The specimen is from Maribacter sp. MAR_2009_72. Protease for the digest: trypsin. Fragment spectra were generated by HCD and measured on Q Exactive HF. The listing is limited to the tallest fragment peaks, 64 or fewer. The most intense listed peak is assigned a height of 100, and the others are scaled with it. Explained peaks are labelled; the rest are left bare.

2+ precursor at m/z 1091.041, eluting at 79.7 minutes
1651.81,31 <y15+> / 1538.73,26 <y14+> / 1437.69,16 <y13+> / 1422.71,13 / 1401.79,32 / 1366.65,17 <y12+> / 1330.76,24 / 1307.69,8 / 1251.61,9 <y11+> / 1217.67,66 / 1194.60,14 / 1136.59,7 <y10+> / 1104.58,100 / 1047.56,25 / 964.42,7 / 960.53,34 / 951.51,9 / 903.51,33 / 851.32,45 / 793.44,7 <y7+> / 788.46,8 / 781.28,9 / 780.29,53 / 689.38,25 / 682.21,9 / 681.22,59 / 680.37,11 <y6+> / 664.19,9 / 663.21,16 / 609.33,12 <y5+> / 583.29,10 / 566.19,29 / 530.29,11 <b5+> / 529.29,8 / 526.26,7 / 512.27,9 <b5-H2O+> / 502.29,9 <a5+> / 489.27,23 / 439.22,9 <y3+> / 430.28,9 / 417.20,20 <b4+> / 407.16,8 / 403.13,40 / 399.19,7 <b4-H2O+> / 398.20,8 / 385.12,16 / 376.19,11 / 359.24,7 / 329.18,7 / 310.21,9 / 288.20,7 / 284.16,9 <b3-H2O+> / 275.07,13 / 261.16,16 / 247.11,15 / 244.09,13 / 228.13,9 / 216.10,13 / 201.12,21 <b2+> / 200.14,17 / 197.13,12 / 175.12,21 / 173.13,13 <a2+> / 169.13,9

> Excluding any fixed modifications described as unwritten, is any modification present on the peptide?
None to report.

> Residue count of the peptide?
20 residues in total.

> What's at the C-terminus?
K, lysine.

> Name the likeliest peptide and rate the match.
LSTDILTADDLDDIAGLYEK, probability 99%

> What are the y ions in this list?
y3, y5, y6, y7, y10, y11, y12, y13, y14 and y15.

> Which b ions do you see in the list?
b2, b4 and b5.